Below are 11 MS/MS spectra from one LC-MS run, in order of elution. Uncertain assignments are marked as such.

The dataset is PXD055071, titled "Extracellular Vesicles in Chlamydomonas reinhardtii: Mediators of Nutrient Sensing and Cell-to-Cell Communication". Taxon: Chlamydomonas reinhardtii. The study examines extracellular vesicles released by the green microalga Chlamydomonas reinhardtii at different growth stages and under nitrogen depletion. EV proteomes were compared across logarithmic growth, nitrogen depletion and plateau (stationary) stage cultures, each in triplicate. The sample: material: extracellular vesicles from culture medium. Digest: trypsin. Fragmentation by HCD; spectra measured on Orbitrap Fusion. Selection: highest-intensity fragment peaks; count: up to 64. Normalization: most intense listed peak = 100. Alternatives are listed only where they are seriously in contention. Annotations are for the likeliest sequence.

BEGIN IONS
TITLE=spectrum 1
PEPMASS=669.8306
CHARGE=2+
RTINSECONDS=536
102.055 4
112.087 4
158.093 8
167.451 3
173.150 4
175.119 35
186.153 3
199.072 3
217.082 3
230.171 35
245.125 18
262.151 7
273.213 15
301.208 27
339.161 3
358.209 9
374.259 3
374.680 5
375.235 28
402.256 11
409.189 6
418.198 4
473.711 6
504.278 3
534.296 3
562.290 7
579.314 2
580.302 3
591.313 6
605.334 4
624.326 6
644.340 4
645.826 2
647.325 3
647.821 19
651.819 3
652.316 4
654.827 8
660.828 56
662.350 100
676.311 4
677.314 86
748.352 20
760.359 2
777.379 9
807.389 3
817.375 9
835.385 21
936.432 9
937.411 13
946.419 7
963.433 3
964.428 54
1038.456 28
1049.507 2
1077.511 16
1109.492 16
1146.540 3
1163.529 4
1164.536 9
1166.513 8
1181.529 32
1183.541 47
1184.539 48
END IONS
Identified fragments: 175.119 y1, 262.151 y2, 375.235 y3, 504.278 y4, 591.313 y5, 662.350 y6, 777.379 y7, 937.411 y8, 1038.456 y9, 301.208 b1, 402.256 b2, 562.290 b3, 677.314 b4, 748.352 b5, 835.385 b6, 964.428 b7, 1077.511 b8, 1164.536 b9, 158.093 y1-NH3, 245.125 y2-NH3, 358.209 y3-NH3, 644.340 y6-H2O, 817.375 b6-H2O, 946.419 b7-H2O, 1146.540 b9-H2O, 273.213 a1, 374.259 a2, 534.296 a3, 807.389 a6, 936.432 a7, 660.828 p-H2O(2+), 199.072 internal SE-H2O, 217.082 internal SE, 102.055 imm. E, 112.087 imm. R-NH3, 230.171 intact tag
Leading candidate: [TMT6plex]-ATC[Carbamidomethyl]DASELSR
Conf.: confident
Mass error: +1.4 ppm
Residues whose order the peaks leave open: none

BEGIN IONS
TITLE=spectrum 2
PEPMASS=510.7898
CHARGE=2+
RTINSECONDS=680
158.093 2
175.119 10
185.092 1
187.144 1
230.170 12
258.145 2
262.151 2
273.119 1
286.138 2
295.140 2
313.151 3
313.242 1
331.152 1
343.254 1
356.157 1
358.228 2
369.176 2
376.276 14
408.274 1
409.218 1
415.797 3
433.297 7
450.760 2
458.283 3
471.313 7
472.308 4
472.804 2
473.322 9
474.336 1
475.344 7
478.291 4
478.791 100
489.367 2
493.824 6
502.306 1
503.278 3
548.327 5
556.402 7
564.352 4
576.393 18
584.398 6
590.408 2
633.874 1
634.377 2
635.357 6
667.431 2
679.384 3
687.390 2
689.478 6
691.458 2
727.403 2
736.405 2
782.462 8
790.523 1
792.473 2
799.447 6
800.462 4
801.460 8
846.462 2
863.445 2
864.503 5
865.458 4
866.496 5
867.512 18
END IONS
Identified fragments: 175.119 y1, 358.228 b2, 471.313 b3, 584.398 b4, 846.462 b6, 158.093 y1-NH3, 273.119 y2-NH3, 667.431 b5-CH4SO, 782.462 b6-CH4SO, 556.402 a4, 478.791 p-CH4SO(2+), 230.170 intact tag
Leading candidate: [TMT6plex]-GALIM[Oxidation]DR
Conf.: possible

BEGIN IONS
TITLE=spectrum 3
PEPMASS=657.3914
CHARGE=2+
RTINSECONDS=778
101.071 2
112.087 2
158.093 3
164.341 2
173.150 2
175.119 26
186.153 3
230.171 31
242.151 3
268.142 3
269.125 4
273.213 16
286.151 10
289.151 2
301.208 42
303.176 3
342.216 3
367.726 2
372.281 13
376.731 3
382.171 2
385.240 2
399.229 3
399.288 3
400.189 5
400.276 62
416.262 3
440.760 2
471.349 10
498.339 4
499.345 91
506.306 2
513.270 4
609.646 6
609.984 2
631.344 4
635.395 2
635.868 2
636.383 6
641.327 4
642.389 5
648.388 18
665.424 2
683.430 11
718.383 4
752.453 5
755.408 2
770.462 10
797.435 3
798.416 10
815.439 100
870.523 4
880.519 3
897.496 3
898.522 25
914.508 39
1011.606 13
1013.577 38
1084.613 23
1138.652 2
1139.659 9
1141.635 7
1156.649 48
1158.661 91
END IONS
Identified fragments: 175.119 y1, 303.176 y2, 416.262 y3, 718.383 y6, 815.439 y7, 914.508 y8, 1013.577 y9, 301.208 b1, 400.276 b2, 499.345 b3, 683.430 b5, 770.462 b6, 898.522 b7, 1011.606 b8, 1139.659 b9, 158.093 y1-NH3, 286.151 y2-NH3, 797.435 y7-H2O, 798.416 y7-NH3, 665.424 b5-H2O, 752.453 b6-H2O, 880.519 b7-H2O, 273.213 a1, 372.281 a2, 471.349 a3, 870.523 a7, 648.388 p-H2O(2+), 242.151 internal QL, 513.270 internal PSSQL, 641.327 internal PSSQLQ, 101.071 imm. Q, 112.087 imm. R-NH3, 230.171 intact tag
Leading candidate: [TMT6plex]-AVVPSSQLQR
Conf.: confident
Mass error: +1.3 ppm
Residues whose order the peaks leave open: none

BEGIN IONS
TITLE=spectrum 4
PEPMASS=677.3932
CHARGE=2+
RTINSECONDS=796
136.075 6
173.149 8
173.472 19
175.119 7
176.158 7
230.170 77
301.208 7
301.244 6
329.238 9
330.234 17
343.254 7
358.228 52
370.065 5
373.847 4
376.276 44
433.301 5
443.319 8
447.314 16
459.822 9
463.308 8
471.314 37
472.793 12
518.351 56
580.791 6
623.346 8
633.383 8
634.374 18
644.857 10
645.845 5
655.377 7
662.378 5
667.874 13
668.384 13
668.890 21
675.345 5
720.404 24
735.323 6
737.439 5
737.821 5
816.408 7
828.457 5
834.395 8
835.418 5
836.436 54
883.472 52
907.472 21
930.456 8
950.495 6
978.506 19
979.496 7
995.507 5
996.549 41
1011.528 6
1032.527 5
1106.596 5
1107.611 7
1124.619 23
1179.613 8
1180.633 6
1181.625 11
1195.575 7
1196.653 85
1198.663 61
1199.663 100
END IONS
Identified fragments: 376.276 y1, 447.314 y2, 518.351 y3, 633.383 y4, 720.404 y5, 883.472 y6, 996.549 y7, 358.228 b1, 471.314 b2, 634.374 b3, 836.436 b5, 907.472 b6, 978.506 b7, 330.234 a1, 443.319 a2, 668.384 p-H2O(2+), 136.075 imm. Y, 230.170 intact tag, 668.890 p-H2O(2+) isotope
Leading candidate: [TMT6plex]-QIYSDAAK[TMT6plex]
Conf.: confident
Mass error: +0.9 ppm
Residues whose order the peaks leave open: none

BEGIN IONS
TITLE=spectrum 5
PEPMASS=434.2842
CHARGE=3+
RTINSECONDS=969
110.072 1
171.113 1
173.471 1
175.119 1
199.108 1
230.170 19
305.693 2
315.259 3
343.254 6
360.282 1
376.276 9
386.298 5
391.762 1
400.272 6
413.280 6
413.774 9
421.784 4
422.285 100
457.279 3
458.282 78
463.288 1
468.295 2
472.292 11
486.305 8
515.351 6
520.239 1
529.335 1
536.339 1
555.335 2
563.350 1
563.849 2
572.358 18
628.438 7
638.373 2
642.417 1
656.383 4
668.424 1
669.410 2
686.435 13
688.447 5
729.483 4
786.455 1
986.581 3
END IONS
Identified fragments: 376.276 y1, 422.285 y5(2+), 343.254 b1, 458.282 b2, 555.335 b3, 656.383 b4, 463.288 b6(2+), 515.351 y2-NH3, 628.438 y3-NH3, 729.483 y4-NH3, 413.280 y5-H2O(2+), 413.774 y5-NH3(2+), 638.373 b4-H2O, 315.259 a1, 171.113 internal PT-CO, 199.108 internal PT, 468.295 internal PTLR, 230.170 intact tag
Leading candidate: [TMT6plex]-LDPTLRK[TMT6plex]
Conf.: likely

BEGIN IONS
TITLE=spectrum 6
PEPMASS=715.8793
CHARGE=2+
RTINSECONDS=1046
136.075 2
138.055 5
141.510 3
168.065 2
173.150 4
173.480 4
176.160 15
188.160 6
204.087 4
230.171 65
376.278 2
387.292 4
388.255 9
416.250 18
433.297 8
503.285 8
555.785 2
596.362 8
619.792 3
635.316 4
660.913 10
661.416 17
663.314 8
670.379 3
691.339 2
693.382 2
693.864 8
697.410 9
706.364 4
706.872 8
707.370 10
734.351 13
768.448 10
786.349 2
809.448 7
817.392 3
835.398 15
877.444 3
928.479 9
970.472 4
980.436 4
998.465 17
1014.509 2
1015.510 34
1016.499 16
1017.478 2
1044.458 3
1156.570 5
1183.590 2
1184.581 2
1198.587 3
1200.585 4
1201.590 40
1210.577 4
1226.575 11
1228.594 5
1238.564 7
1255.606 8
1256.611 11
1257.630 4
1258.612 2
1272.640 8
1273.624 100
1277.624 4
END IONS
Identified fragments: no ion series assigned
Leading candidate: unidentified

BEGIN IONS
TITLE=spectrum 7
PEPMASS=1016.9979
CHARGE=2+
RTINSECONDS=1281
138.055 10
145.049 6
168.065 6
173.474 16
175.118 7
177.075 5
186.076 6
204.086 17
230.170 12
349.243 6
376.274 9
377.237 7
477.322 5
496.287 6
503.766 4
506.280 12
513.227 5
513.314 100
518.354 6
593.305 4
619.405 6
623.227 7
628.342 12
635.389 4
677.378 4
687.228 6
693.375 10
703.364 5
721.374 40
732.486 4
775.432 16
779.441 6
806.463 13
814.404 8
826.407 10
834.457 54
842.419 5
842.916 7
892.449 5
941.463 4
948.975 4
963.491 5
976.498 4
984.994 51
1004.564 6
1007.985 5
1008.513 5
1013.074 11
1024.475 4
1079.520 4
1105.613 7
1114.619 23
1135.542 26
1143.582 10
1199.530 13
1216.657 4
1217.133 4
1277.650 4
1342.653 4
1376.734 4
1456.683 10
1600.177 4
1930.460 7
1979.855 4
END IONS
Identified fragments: 175.118 y1, 513.314 y4, 628.342 y5, 1199.530 y10, 377.237 b1, 506.280 b2, 593.305 b3, 721.374 b4, 834.457 b5, 1143.582 b8, 496.287 y4-NH3, 826.407 y7-CH4SO, 703.364 b4-H2O, 1456.683 b11-CH4SO, 349.243 a1, 693.375 a4, 806.463 a5, 984.994 p-CH4SO(2+), 1007.985 p-H2O(2+), 687.228 internal PPDM[Oxidation]DD, 230.170 intact tag
Leading candidate: [TMT6plex]-FESQLPPDM[Oxidation]DDPQLR
Conf.: probable
Mass error: +1.9 ppm
Residues whose order the peaks leave open: P6-D8, M9-D10, P12-L14

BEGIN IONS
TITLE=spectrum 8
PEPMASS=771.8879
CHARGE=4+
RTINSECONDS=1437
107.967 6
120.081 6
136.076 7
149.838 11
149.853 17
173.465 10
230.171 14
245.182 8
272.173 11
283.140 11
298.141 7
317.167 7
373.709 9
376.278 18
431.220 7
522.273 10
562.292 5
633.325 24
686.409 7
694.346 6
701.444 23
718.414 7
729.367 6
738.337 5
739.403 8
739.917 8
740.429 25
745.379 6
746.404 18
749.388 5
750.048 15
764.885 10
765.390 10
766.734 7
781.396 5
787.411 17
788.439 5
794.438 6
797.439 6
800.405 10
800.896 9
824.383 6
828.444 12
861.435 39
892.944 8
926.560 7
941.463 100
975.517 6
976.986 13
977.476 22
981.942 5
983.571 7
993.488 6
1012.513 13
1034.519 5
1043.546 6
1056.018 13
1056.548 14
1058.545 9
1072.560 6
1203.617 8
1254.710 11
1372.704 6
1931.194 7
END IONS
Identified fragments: 272.173 y2, 787.411 y8, 1058.545 y11, 729.367 y16(2+), 764.885 y17(2+), 800.405 y18(2+), 892.944 y20(2+), 941.463 y21(2+), 976.986 y22(2+), 1012.513 y23(2+), 1056.018 y24(2+), 562.292 b3, 633.325 b4, 746.404 b5, 861.435 b6, 1203.617 b10, 797.439 b6-CH4SO, 1043.546 b8-H2O, 718.414 a5, 283.140 internal PGQ, 230.171 intact tag, 765.390 y17(2+) isotope
Leading candidate: [TMT6plex]-M[Oxidation]NAALDLSAAPGQAAAAAADVGDGGSTGRPR
Conf.: confident
Mass error: -1.0 ppm
Residues whose order the peaks leave open: M1-A3, G12-Q13, A16-D20, V21-D23, G24-R29, P30-R31

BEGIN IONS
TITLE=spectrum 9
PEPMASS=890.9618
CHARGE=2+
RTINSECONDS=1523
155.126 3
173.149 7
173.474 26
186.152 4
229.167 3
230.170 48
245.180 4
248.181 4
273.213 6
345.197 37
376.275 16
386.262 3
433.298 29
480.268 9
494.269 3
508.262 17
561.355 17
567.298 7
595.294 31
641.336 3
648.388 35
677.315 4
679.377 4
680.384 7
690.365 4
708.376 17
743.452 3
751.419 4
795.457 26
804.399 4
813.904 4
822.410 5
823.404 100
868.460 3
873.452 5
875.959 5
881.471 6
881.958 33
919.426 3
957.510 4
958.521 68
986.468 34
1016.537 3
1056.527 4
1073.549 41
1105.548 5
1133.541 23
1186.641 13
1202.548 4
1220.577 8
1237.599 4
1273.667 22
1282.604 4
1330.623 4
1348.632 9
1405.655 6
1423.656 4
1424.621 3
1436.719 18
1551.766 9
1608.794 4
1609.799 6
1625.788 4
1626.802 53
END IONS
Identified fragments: 376.275 y1, 433.298 y2, 561.355 y3, 648.388 y4, 795.457 y5, 958.521 y6, 1073.549 y7, 1186.641 y8, 1273.667 y9, 1436.719 y10, 345.197 b1, 508.262 b2, 595.294 b3, 708.376 b4, 823.404 b5, 986.468 b6, 1133.541 b7, 1220.577 b8, 1348.632 b9, 1405.655 b10, 1056.527 y7-NH3, 690.365 b4-H2O, 1202.548 b8-H2O, 1330.623 b9-H2O, 480.268 a2, 567.298 a3, 680.384 a4, 1105.548 a7, 881.958 p-H2O(2+), 230.170 intact tag
Leading candidate: [TMT6plex]-DYSIDYFSQGK[TMT6plex]
Conf.: confident
Mass error: +0.3 ppm
Residues whose order the peaks leave open: none

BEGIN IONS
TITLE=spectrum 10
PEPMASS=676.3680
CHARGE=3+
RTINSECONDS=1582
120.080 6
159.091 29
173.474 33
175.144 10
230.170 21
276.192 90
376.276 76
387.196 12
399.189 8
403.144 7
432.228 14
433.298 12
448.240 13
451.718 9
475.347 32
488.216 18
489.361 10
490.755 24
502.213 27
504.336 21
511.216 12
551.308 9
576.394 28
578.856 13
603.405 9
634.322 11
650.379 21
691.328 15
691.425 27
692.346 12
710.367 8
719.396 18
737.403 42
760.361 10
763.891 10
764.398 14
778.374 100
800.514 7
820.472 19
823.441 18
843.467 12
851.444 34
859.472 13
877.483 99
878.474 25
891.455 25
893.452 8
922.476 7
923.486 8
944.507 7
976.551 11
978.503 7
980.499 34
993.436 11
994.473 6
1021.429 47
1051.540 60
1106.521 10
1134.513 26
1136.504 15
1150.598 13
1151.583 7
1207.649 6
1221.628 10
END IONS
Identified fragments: 376.276 y1, 475.347 y2, 576.394 y3, 691.425 y4, 820.472 y5, 877.483 y6, 976.551 y7, 551.308 b3, 650.379 b4, 737.403 b5, 923.486 b6, 980.499 b7, 1051.540 b8, 1150.598 b9, 1207.649 b10, 859.472 y6-H2O, 719.396 b5-H2O, 403.144 internal GEDT, 159.091 imm. W, 230.170 intact tag
Leading candidate: [TMT6plex]-YASVSWGAVGEDTVK[TMT6plex]
Conf.: confident
Mass error: +2.2 ppm
Residues whose order the peaks leave open: Y1-S3

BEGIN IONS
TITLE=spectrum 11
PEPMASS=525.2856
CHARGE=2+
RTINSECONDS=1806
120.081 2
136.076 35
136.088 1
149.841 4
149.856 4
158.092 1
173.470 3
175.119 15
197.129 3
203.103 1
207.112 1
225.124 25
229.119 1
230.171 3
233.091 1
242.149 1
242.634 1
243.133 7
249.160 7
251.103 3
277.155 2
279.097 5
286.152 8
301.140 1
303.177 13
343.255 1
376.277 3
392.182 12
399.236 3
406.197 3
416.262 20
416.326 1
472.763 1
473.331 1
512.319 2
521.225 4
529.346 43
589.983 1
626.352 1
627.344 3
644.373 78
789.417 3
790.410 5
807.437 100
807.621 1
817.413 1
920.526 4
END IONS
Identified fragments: 175.119 y1, 303.177 y2, 416.262 y3, 529.346 y4, 644.373 y5, 807.437 y6, 920.526 y7, 243.133 b2, 406.197 b3, 521.225 b4, 158.092 y1-NH3, 286.152 y2-NH3, 399.236 y3-NH3, 512.319 y4-NH3, 627.344 y5-NH3, 790.410 y6-NH3, 225.124 b2-H2O, 229.119 internal DL, 242.149 internal IQ, 249.160 internal IY-CO, 251.103 internal YD-CO, 277.155 internal IY, 279.097 internal YD, 392.182 internal IYD, 136.076 imm. Y
Leading candidate: [Acetyl]-SIYDLIQR
Conf.: confident
Mass error: +1.3 ppm
Residues whose order the peaks leave open: none